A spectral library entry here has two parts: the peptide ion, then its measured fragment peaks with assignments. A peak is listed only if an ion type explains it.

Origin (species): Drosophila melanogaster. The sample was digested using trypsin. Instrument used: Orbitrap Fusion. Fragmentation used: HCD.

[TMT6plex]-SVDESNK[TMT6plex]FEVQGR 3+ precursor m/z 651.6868
* 112.087 -> 16 immonium R-NH3
* 120.081 -> 21 immonium F
* 158.092 -> 26 y1-NH3
* 175.119 -> 46 y1
* 230.170 -> 100 whole tag
* 232.140 -> 19 y2
* 317.202 -> 32 b1
* 360.199 -> 14 y3
* 416.270 -> 16 b2
* 459.267 -> 44 y4
* 531.298 -> 70 b3
* 588.310 -> 17 y5
* 609.840 -> 50 b7^2
* 645.683 -> 14 prec-H2O^3
* 647.359 -> 25 y9^2
* 660.340 -> 27 b4
* 683.374 -> 28 b8^2
* 711.880 -> 57 y10^2
* 735.378 -> 26 y6
* 747.370 -> 13 b5
* 747.895 -> 81 b9^2
* 769.394 -> 16 y11^2
* 797.430 -> 14 b10^2
* 818.929 -> 18 y12^2
Assignment confidence: high, 99%

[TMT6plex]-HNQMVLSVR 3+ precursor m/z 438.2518
* 110.071 -> 61 immonium H
* 158.092 -> 25 y1-NH3
* 159.113 -> 21 int(SV-CO)
* 175.119 -> 59 y1
* 187.107 -> 14 int(SV)
* 201.123 -> 15 int(LS)
* 230.170 -> 93 whole tag
* 241.139 -> 63 b2^2
* 257.160 -> 18 y2-NH3
* 296.656 -> 39 b3-NH3^2
* 305.169 -> 100 b3^2
* 339.234 -> 16 a1
* 344.193 -> 17 y3-NH3
* 361.219 -> 33 y3
* 367.228 -> 76 b1
* 474.303 -> 74 y4
* 481.271 -> 63 b2
* 573.371 -> 76 y5
* 581.335 -> 12 a3
* 609.331 -> 27 b3
* 704.411 -> 31 y6
Assignment confidence: high, 99%

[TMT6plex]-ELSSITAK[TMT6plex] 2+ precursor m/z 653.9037
* 230.169 -> 100 whole tag
* 331.217 -> 38 a1
* 359.212 -> 88 b1
* 376.275 -> 45 y1
* 444.302 -> 14 a2
* 447.313 -> 32 y2
* 472.297 -> 39 b2
* 531.335 -> 8 a3
* 548.361 -> 62 y3
* 559.329 -> 37 b3
* 618.366 -> 16 a4
* 628.350 -> 18 b4-H2O
* 644.898 -> 12 prec-H2O^2
* 646.361 -> 63 b4
* 661.445 -> 20 y4
* 731.450 -> 21 y5-NH3
* 741.434 -> 15 b5-H2O
* 748.476 -> 26 y5
* 759.445 -> 36 b5
* 835.509 -> 39 y6
* 842.482 -> 10 b6-H2O
* 860.493 -> 36 b6
* 913.519 -> 9 b7-H2O
* 931.530 -> 15 b7
* 948.594 -> 31 y7
Assignment confidence: high, 99%

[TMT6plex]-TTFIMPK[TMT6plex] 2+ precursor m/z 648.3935
* 120.081 -> 13 immonium F
* 230.170 -> 100 whole tag
* 303.223 -> 14 a1
* 331.217 -> 28 b1
* 376.275 -> 41 y1
* 432.266 -> 16 b2
* 473.329 -> 43 y2
* 551.340 -> 10 a3
* 579.334 -> 25 b3
* 604.369 -> 17 y3
* 692.417 -> 25 b4
* 823.461 -> 14 b5
Assignment confidence: high, 99%